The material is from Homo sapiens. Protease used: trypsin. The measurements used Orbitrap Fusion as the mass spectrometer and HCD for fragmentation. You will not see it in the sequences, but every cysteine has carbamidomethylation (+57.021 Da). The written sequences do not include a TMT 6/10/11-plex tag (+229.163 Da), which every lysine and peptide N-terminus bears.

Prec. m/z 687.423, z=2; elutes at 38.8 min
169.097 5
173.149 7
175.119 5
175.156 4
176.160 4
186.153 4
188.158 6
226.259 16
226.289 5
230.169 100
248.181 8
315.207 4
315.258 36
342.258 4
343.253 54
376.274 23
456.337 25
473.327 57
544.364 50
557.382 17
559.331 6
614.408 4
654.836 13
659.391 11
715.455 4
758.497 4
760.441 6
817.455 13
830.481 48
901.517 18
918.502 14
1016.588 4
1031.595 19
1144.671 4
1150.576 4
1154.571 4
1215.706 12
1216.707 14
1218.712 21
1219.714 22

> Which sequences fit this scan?
ILTGTDAPK, very strong

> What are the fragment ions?
tag ion = 230.169; y(2) = 473.327; b(1) = 343.253; y(3) = 544.364; b(6) = 830.481; a(1) = 315.258; b(2) = 456.337; y(1) = 376.274; y(8) = 1031.595; b(7) = 901.517; b(3) = 557.382; y(7) = 918.502; y(6) = 817.455; y(4) = 659.391; y(5) = 760.441; int. AP = 169.097; b(4) = 614.408; b(5) = 715.455

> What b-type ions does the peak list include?
b1, b2, b3, b4, b5, b6 and b7.

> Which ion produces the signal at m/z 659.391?
m/z 659.391, ion y(4), the last 4 residues (DAPK), charge 1+.